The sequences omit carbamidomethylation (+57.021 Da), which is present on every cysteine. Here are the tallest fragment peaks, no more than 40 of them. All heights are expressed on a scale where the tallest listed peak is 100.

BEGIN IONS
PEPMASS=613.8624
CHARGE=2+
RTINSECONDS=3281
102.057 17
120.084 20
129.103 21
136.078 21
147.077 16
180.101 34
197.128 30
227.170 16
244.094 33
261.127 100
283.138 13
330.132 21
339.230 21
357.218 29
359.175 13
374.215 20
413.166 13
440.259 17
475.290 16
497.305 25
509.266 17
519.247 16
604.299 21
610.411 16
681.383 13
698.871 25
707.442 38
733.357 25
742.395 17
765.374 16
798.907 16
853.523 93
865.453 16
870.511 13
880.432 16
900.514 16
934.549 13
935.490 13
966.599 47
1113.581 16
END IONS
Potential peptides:
  IM[+15.9949]IPLKASPLQ: 0.90
Precursor error: -0.1 ppm
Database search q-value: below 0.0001
Residues whose order the peaks leave open: I1-M2, P4-S8, P9-L10
Matched peaks: 147.077 is y1, 853.523 is y8, 966.599 is y9, 261.127 is b2, 374.215 is b3, 870.511 is b8, 197.128 is b2-CH4SO

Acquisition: Sample: Cyprinus carpio. The study examines how common carp skin mucus proteins change after exposure to the ciliate parasite Ichthyophthirius multifiliis. Fish were exposed by cohabitation with naturally infected gourami, and their skin mucus was sampled at 1 and 9 days post-exposure, alongside non-exposed controls (3 fish per group). Mucus solubilized in urea/thiourea/CHAPS lysis buffer, sonicated; 1D SDS-PAGE, silver staining, in-gel trypsin digestion; nano-LC on a 25 cm PepMap C18 column, TripleTOF 5600+ with IDA library runs and SWATH quantification. Conditions of this sample: material: skin mucus; treatment: Ichthyophthirius multifiliis exposure by cohabitation; time: 9 days post-exposure; group: exposed 9 days. Digestion: trypsin. Which instrument? TripleTOF 5600.